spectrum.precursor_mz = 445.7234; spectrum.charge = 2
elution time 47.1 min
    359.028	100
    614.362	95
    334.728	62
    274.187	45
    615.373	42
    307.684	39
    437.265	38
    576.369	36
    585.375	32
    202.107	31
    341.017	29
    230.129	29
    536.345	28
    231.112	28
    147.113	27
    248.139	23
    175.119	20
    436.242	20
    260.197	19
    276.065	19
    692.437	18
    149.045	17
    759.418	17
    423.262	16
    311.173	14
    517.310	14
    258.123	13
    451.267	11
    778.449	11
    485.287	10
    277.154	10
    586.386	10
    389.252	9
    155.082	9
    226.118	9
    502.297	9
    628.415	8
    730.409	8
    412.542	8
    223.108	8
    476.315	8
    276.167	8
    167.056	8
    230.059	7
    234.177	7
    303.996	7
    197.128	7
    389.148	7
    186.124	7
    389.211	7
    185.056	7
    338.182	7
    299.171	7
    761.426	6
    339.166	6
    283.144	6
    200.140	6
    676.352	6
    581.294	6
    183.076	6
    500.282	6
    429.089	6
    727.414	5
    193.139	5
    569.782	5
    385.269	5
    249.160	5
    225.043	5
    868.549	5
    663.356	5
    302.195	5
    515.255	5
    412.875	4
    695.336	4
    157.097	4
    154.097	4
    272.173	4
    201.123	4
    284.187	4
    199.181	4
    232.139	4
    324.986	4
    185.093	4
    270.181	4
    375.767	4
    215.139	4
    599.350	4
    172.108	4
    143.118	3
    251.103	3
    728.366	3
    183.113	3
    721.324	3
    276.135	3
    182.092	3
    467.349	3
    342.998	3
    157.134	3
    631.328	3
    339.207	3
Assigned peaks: 175.119 (y1), 274.187 (y2), 276.065 (b2), 389.148 (b3), 389.211 (y3), 502.297 (y4), 730.409 (y6)
Leading candidate: C[Carbamidomethyl]DLIDVR (good)
Modifications: carbamidomethylation on C1
Molecular formula: C36H63N11O13S
Theoretical neutral mass: 889.4328 Da
Mass error: -0.6 ppm
Matched intensity: 9%
Backbone bonds with an ion: 6 of 6
From protein: RAB22A, member RAS onco family (RAB22A, F1MHP4)
Position in protein: 120-126
Neutral mass: 889.432 Da

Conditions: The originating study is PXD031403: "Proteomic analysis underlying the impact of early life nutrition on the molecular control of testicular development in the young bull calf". The biological material was derived from Bos taurus. Conditions of this sample: material: testes parenchyma. Proteolysis: trypsin. MS/MS on Q Exactive, fragmentation by HCD.